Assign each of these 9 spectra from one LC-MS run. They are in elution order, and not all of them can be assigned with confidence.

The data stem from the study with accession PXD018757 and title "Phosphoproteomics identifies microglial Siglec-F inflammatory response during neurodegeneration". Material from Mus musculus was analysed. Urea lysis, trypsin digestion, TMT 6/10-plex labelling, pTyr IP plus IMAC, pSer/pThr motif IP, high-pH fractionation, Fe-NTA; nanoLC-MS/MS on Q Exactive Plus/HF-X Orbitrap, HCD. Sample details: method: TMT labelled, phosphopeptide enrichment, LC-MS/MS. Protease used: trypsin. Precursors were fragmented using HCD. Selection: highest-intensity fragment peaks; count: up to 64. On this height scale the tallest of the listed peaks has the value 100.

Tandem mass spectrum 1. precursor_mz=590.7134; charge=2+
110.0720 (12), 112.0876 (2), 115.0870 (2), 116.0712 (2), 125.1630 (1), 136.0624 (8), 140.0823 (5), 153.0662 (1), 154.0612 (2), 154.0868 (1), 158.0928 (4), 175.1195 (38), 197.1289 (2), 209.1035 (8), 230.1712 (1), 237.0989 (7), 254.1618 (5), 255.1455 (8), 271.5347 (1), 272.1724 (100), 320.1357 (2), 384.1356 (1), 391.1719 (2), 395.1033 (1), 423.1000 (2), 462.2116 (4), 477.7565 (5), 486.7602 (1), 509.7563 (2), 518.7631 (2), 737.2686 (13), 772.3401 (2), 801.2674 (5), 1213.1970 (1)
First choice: none found
Measured neutral mass: 1179.412 Da

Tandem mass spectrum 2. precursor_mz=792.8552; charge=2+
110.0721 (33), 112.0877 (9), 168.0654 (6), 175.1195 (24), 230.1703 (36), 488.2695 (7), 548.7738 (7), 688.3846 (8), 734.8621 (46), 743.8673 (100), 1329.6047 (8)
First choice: unknown
Measured neutral mass: 1583.696 Da

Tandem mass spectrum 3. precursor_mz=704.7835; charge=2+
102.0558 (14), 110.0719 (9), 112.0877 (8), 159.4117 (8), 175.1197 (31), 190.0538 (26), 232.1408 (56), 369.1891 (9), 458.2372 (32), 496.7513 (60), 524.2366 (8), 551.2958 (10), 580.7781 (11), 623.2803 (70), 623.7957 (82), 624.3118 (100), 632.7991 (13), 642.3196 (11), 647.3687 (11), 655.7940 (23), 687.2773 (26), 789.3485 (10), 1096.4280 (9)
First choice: [Acetyl]-M[Oxidation]EPRDPS[Phospho]PEGR
Certainty: probable
Molecular formula: C53H86N17O24PS
Bonds covered: 5 of 10
Measured neutral mass: 1407.552 Da
Peaks accounted for: 175.1197 (y1 +R) | 232.1408 (y2 +G) | 458.2372 (y4 +PE) | 190.0538 (b1 +[Acetyl]-M[Oxidation]) | 687.2773 (b5) | 624.3118 (y6-H3PO4) | 496.7513 (y9-H3PO4++) | 623.2803 (b5-CH4SO) | 655.7940 (precursor-H3PO4++) | 369.1891 (int(PRD)) | 102.0558 (imm. E) | 112.0877 (imm. R-NH3)

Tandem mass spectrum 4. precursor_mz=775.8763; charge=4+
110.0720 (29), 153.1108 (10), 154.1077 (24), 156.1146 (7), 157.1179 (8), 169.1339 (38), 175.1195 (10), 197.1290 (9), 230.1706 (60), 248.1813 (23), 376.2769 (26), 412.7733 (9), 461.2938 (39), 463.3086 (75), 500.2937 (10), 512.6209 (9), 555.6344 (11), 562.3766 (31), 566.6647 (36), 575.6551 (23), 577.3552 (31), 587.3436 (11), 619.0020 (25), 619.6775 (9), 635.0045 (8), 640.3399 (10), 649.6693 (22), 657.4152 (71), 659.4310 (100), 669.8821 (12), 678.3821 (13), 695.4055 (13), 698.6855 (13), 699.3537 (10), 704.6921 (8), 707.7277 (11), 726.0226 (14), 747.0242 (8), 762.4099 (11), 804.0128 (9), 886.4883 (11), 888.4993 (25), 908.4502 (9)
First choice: none found
Measured neutral mass: 3099.476 Da

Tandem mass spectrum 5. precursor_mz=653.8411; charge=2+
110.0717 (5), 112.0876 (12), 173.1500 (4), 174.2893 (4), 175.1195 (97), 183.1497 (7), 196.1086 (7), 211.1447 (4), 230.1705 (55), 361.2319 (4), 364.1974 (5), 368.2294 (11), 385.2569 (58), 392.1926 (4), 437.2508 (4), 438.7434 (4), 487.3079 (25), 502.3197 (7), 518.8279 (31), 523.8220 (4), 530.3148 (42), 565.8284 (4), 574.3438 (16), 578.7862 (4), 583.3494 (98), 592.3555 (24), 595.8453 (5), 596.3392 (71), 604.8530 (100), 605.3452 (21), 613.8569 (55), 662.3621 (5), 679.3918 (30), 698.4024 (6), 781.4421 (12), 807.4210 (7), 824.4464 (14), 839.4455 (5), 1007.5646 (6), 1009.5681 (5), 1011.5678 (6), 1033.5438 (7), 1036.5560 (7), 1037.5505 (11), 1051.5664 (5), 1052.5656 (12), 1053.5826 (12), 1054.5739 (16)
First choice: unknown
Measured neutral mass: 1305.668 Da

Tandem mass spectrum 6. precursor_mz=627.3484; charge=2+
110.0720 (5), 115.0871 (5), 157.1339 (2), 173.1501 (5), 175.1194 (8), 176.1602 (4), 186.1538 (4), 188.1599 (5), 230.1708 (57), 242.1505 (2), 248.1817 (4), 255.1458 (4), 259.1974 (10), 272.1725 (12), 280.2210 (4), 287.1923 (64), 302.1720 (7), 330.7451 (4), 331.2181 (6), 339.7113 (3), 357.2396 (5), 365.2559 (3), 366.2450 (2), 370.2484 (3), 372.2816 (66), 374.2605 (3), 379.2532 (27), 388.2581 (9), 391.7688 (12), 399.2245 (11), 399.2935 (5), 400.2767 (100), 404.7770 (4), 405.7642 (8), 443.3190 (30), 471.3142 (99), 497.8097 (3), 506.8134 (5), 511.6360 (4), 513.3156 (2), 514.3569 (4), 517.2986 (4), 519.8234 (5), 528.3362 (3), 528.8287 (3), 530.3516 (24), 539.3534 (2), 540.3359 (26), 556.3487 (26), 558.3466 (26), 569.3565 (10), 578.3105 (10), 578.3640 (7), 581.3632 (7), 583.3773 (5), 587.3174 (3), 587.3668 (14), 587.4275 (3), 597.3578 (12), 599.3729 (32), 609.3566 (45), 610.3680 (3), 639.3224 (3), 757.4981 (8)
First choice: unknown
Measured neutral mass: 1252.682 Da

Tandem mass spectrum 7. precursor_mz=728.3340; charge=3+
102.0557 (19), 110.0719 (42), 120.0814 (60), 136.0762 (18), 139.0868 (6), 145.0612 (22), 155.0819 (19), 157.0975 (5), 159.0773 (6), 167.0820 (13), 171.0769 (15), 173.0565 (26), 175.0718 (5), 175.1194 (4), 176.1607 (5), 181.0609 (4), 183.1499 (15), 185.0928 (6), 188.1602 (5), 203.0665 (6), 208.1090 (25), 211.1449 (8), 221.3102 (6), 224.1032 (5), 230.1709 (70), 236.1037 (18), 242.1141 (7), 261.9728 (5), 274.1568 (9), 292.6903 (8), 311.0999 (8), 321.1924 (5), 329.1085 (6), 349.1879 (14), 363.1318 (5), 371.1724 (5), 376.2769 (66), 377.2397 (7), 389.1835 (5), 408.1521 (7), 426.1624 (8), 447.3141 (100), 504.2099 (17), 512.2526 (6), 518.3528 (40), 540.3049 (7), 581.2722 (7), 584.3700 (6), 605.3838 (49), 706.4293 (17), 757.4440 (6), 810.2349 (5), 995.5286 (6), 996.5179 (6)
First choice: unknown
Measured neutral mass: 2181.980 Da

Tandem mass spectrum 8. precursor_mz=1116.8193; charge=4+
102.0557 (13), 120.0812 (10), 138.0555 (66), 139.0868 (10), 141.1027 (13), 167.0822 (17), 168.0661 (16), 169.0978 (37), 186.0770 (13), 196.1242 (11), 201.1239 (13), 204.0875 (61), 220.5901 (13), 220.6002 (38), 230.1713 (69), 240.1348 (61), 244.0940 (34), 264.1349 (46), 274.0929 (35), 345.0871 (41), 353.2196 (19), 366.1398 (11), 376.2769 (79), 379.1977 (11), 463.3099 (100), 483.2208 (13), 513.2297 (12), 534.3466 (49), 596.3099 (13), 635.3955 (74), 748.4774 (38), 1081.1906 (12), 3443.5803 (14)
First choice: none found
Measured neutral mass: 4463.248 Da

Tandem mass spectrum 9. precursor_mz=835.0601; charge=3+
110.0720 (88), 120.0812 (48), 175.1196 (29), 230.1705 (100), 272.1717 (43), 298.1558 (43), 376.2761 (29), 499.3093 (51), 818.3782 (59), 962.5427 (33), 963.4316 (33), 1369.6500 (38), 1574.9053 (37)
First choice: unidentified
Measured neutral mass: 2502.158 Da